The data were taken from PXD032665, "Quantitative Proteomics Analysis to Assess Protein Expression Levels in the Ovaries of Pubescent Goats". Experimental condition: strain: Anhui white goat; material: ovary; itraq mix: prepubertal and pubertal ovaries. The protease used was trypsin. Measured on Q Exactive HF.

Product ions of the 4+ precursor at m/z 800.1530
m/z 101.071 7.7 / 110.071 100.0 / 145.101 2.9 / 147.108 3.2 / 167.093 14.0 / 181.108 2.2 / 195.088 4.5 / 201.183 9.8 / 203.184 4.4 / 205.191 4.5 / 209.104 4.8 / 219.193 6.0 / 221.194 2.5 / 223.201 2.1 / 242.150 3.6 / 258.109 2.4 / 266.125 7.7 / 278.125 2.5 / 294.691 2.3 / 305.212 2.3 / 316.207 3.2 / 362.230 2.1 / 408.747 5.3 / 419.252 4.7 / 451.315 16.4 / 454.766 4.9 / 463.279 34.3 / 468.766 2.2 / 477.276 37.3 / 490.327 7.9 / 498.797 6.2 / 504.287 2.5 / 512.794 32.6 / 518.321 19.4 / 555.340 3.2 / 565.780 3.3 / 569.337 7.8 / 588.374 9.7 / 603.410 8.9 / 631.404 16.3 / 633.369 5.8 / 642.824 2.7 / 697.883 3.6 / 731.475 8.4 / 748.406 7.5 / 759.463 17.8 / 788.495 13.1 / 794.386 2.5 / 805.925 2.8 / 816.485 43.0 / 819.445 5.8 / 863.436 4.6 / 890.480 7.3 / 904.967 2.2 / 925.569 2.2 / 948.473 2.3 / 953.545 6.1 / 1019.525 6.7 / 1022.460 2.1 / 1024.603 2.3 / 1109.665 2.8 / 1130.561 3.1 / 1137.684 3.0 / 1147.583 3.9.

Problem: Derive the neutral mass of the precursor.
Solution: Taking the proton mass 1.00728 off the m/z and then multiplying by 4 gives 3196.583 Da.

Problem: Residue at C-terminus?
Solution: K (lysine).

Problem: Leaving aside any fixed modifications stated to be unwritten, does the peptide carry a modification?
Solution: Yes. To report: an iTRAQ 8-plex tag on the N-terminus, carbamidomethylation on C22 and an iTRAQ 8-plex tag on K24.

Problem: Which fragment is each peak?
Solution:
451.315 → y_1
588.374 → y_2
294.691 → y_2 2+
748.406 → y_3
819.445 → y_4
890.480 → y_5
1019.525 → y_6
1147.583 → y_7
642.824 → y_8 2+
569.337 → b_9 2+
633.369 → b_10 2+
697.883 → b_11 2+
805.925 → b_13 2+
863.436 → b_14 2+
1130.561 → y_7-NH3
565.780 → y_7-NH3 2+
1022.460 → y_15-NH3 2+
948.473 → b_16-H2O 2+
266.125 → GHA internal
101.071 → immonium Q
110.071 → immonium H
305.212 → tag ion

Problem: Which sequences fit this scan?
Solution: (itraq8)-AGVLQGHAVQETDDTSHQEAAC(cam)HK(itraq8)
Match confidence: secure
Could also be: n/a